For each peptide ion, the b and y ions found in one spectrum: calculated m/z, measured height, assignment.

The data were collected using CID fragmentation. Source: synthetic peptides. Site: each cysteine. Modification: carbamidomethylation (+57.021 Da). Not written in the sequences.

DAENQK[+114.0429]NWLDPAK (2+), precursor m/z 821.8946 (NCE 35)
1. 315.203 / 80 = y3
2. 316.114 / 8 = b3
3. 400.680 / 1 = b6++
4. 430.230 / 45 = y4
5. 457.702 / 1 = b7++
6. 543.314 / 26 = y5
7. 550.741 / 4 = b8++
8. 558.215 / 11 = b5
9. 607.283 / 10 = b9++
10. 664.341 / 39 = y10++
11. 713.323 / 9 = b11++
12. 728.863 / 19 = y11++
13. 729.393 / 33 = y6
14. 748.842 / 17 = b12++
15. 764.381 / 100 = y12++
16. 800.353 / 24 = b6
17. 843.436 / 52 = y7
18. 914.396 / 12 = b7
19. 1085.574 / 42 = y8
20. 1100.476 / 18 = b8
21. 1213.560 / 54 = b9
22. 1327.675 / 11 = y10
23. 1328.587 / 77 = b10
24. 1496.676 / 5 = b12

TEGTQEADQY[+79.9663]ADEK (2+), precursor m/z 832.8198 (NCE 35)
1. 276.155 / 12 = y2
2. 288.119 / 5 = b3
3. 389.167 / 5 = b4
4. 391.182 / 11 = y3
5. 462.219 / 21 = y4
6. 474.671 / 2 = y7++
7. 510.190 / 3 = y8++
8. 517.225 / 9 = b5
9. 638.740 / 20 = y10++
10. 646.268 / 25 = b6
11. 689.264 / 12 = y11++
12. 705.249 / 41 = y5
13. 717.775 / 99 = y12++
14. 782.296 / 6 = y13++
15. 948.335 / 90 = y7
16. 960.391 / 12 = b9
17. 1019.372 / 100 = y8
18. 1148.414 / 52 = y9
19. 1203.420 / 15 = b10
20. 1274.457 / 11 = b11
21. 1276.473 / 3 = y10
22. 1377.521 / 4 = y11
23. 1389.484 / 29 = b12
24. 1434.542 / 19 = y12
25. 1518.527 / 12 = b13

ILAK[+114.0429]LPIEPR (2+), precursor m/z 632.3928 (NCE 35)
1. 227.175 / 5 = b2
2. 272.172 / 24 = y2
3. 298.213 / 3 = b3
4. 401.214 / 10 = y3
5. 483.790 / 12 = y7++
6. 514.298 / 3 = y4
7. 519.309 / 60 = y8++
8. 540.350 / 31 = b4
9. 575.851 / 15 = y9++
10. 611.351 / 100 = y5
11. 653.434 / 55 = b5
12. 724.435 / 48 = y6
13. 750.487 / 3 = b6
14. 863.571 / 10 = b7
15. 966.573 / 9 = y7
16. 992.614 / 18 = b8
17. 1037.610 / 14 = y8

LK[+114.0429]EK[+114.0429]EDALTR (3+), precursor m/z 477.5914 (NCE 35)
1. 175.119 / 6 = y1
2. 243.140 / 6 = b3++
3. 276.167 / 32 = y2
4. 288.161 / 1 = y5++
5. 356.229 / 31 = b2
6. 364.208 / 25 = b4++
7. 389.251 / 71 = y3
8. 428.730 / 65 = b5++
9. 460.288 / 81 = y4
10. 485.272 / 15 = b3
11. 486.243 / 15 = b6++
12. 521.762 / 33 = b7++
13. 538.273 / 24 = y8++
14. 575.315 / 100 = y5
15. 578.304 / 12 = b8++
16. 628.828 / 6 = b9++
17. 659.341 / 50 = y9++
18. 704.357 / 26 = y6
19. 727.410 / 6 = b4
20. 856.452 / 4 = b5

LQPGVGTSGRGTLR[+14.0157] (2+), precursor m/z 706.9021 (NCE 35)
1. 242.150 / 4 = b2
2. 431.249 / 1 = y8++
3. 460.288 / 6 = y4
4. 495.293 / 1 = b5
5. 509.294 / 2 = y10++
6. 537.804 / 2 = y11++
7. 556.296 / 5 = b12++
8. 586.331 / 100 = y12++
9. 612.838 / 1 = b13++
10. 650.360 / 5 = y13++
11. 653.362 / 1 = b7
12. 673.410 / 3 = y6
13. 760.442 / 1 = y7
14. 861.490 / 1 = y8
15. 918.512 / 5 = y9
16. 953.516 / 3 = b10
17. 1111.585 / 2 = b12
18. 1171.654 / 13 = y12
19. 1224.670 / 11 = b13

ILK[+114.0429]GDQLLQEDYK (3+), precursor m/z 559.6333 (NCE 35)
1. 227.175 / 14 = b2
2. 310.176 / 26 = y2
3. 321.184 / 1 = b5++
4. 341.656 / 8 = y5++
5. 385.214 / 8 = b6++
6. 398.198 / 24 = y6++
7. 425.203 / 6 = y3
8. 441.756 / 34 = b7++
9. 454.740 / 10 = y7++
10. 469.313 / 8 = b3
11. 498.298 / 56 = b8++
12. 518.769 / 5 = y8++
13. 526.335 / 3 = b4
14. 554.246 / 6 = y4
15. 604.793 / 7 = y10++
16. 626.848 / 3 = b10++
17. 641.362 / 5 = b5
18. 682.304 / 100 = y5
19. 684.362 / 27 = b11++
20. 725.862 / 75 = y11++
21. 765.894 / 6 = b12++
22. 769.420 / 26 = b6
23. 782.404 / 10 = y12++
24. 795.388 / 48 = y6
25. 882.504 / 32 = b7
26. 908.472 / 8 = y7
27. 995.588 / 5 = b8

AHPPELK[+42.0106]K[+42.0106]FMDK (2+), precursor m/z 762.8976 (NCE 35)
1. 610.323 / 2 = y9++
2. 658.850 / 100 = y10++
3. 689.845 / 1 = b11++
4. 710.354 / 1 = y5
5. 727.379 / 2 = y11++
6. 985.547 / 2 = b8
7. 1219.639 / 4 = y9
8. 1316.692 / 32 = y10
9. 1378.682 / 2 = b11